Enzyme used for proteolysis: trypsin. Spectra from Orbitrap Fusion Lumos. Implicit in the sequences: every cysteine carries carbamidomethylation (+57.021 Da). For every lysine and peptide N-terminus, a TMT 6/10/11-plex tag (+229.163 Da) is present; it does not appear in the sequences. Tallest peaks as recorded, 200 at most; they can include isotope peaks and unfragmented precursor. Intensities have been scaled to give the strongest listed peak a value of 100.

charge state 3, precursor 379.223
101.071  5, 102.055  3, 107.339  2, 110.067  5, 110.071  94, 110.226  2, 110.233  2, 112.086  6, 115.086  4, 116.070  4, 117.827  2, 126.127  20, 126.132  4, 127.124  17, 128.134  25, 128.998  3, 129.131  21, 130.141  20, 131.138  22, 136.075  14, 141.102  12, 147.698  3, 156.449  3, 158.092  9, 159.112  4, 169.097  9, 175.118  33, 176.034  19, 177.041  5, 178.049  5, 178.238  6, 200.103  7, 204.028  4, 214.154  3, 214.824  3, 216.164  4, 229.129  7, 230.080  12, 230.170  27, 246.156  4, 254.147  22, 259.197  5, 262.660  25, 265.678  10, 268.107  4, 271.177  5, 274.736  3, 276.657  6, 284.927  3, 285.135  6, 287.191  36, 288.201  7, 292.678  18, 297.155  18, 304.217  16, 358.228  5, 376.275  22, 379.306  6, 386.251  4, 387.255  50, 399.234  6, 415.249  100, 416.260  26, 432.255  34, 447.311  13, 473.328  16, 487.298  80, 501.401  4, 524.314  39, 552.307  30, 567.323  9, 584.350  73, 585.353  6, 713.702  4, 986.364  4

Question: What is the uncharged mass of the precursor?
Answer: The value is 1134.647 Da, the product of (m/z − 1.00728) and 3.

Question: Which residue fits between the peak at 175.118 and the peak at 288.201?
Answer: The spacing comes out at 113.083. That corresponds to leucine or isoleucine (L/I), residue mass 113.084.

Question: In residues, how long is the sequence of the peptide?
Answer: 8 residues long.

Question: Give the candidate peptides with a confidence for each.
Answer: GQHPAQLR
How sure: very strong, 99%

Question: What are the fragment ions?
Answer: 415.249 [b2], 110.071 [immonium H], 487.298 [y4], 584.350 [y5], 387.255 [a2], 524.314 [a3], 287.191 [b1], 175.118 [y1], 552.307 [b3], 230.170 [intact tag], 416.260 [y3], 128.134 [reporter ion], 131.138 [reporter ion], 129.131 [reporter ion], 130.141 [reporter ion], 126.127 [reporter ion], 292.678 [y5++], 297.155 [internal PAQ], 127.124 [reporter ion], 141.102 [internal PA-CO], 158.092 [y1-NH3], 567.323 [y5-NH3], 169.097 [internal PA], 288.201 [y2], 200.103 [internal AQ], 585.353 [y5 13C], 112.086 [immonium R-NH3], 399.234 [y3-NH3], 276.657 [b3++], 259.197 [a1], 271.177 [y2-NH3], 101.071 [immonium Q], 126.132 [reporter ion]

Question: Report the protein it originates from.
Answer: Pyrroline-5-carboxylate reductase (PYCR3, A0ABI7VU80), residues 227 to 234.

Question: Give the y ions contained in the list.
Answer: y1, y2, y3, y4 and y5.

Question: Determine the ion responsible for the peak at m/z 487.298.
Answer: mz=487.298; ion=y4; description=the last 4 residues (AQLR), charge 1+